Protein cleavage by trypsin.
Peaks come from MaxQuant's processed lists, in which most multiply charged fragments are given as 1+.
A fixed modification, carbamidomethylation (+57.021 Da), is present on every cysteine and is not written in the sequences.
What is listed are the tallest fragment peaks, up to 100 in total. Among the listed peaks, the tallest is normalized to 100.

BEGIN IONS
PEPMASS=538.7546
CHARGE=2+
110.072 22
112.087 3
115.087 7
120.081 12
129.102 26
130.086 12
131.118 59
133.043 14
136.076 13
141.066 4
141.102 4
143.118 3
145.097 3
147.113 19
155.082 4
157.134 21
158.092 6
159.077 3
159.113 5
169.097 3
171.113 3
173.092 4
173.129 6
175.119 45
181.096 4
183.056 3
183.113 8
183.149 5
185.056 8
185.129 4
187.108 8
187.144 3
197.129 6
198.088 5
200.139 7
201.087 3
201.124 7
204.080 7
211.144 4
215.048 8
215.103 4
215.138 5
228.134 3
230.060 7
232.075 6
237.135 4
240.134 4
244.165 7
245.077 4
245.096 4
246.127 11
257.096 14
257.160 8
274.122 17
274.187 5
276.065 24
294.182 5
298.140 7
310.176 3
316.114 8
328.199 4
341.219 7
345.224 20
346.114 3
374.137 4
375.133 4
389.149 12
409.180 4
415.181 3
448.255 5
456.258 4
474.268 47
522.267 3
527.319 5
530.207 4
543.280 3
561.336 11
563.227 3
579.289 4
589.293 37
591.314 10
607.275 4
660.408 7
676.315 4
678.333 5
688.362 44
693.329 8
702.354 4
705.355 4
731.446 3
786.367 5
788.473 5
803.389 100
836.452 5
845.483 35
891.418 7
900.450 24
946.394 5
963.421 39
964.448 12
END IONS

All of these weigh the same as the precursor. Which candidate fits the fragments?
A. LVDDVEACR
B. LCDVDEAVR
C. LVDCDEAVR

LCDVDEAVR, listed as B. The matched b and y ions number 2 for A, 10 for B and 6 for C.

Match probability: 99%
Ion assignments:
mz,ion
175.12,y1
274.19,y2
345.22,y3
474.27,y4
589.29,y5
688.36,y6
803.39,y7
963.42,y8
274.12,b2
389.15,b3
158.09,y1-NH3
257.16,y2-NH3
328.20,y3-NH3
456.26,y4-H2O
786.37,y7-NH3
946.39,y8-NH3
246.13,a2
316.11,int. DEA
375.13,int. CDV
415.18,int. VDEA
112.09,Imm-R-NH3
133.04,Imm-C(cam)